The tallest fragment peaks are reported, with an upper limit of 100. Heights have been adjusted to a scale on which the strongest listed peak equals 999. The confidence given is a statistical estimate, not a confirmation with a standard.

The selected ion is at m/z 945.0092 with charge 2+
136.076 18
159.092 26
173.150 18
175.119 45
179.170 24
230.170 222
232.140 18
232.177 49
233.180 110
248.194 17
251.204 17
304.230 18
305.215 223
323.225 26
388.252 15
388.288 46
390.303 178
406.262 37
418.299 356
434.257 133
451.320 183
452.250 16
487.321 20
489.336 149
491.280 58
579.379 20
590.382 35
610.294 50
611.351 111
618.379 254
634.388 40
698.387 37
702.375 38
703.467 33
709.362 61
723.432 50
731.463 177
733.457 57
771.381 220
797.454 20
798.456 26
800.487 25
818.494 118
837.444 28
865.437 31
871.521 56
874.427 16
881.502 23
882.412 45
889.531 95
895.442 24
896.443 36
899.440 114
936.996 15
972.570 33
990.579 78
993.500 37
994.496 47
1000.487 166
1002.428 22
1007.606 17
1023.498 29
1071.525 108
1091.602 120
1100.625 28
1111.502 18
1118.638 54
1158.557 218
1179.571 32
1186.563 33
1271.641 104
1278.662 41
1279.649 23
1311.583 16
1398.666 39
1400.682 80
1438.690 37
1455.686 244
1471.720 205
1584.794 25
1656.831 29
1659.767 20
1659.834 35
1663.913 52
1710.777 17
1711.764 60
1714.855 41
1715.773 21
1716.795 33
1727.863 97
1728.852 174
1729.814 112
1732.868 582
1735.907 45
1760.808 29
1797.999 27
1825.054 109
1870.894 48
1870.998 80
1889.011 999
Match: (+304.21)-IAELSATQC(+57.02)C(+57.02)K(+304.21) - 0.99
Modified residues: a TMTpro tag on the N-terminus, carbamidomethylation on C9, carbamidomethylation on C10 and a TMTpro tag on K11
Chemical formula: C67[13C]14H139N17[15N]4O25S2
Monoisotopic mass: 1888.0044 Da
Protein's organism: Python bivittatus
Neutral mass: 1888.004 Da
Order taken from the database: none
Matched peaks: 451.320 (y1 +K(+304.21)); 611.351 (y2 +C(+57.02)); 771.381 (y3 +C(+57.02)); 899.440 (y4 +Q); 1000.487 (y5 +T); 1071.525 (y6 +A); 1158.557 (y7 +S); 1271.641 (y8 +L); 1400.682 (y9 +E); 1471.720 (y10 +A); 418.299 (b1 +(+304.21)-I); 489.336 (b2 +A); 618.379 (b3 +E); 731.463 (b4 +L); 818.494 (b5 +S); 889.531 (b6 +A); 990.579 (b7 +T); 1118.638 (b8 +Q); 1278.662 (b9 +C(+57.02)); 1438.690 (b10 +C(+57.02)); 882.412 (y4-NH3); 800.487 (b5-H2O); 871.521 (b6-H2O); 972.570 (b7-H2O); 1100.625 (b8-H2O); 390.303 (a1); 590.382 (a3); 703.467 (a4); 1889.011 (precursor); 305.215 (intact tag)

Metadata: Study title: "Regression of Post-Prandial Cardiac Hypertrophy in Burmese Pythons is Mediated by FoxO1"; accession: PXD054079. Organism(s): Python bivittatus. Experimental condition: material: heart ventricle tissue; mixed: pooled feeding timepoints (TMT multiplex). Proteins were proteolysed with trypsin. Measurements were performed with Q Exactive HF-X as the instrument. Fragment peaks have been charge-reduced to 1+ wherever their charge could be determined.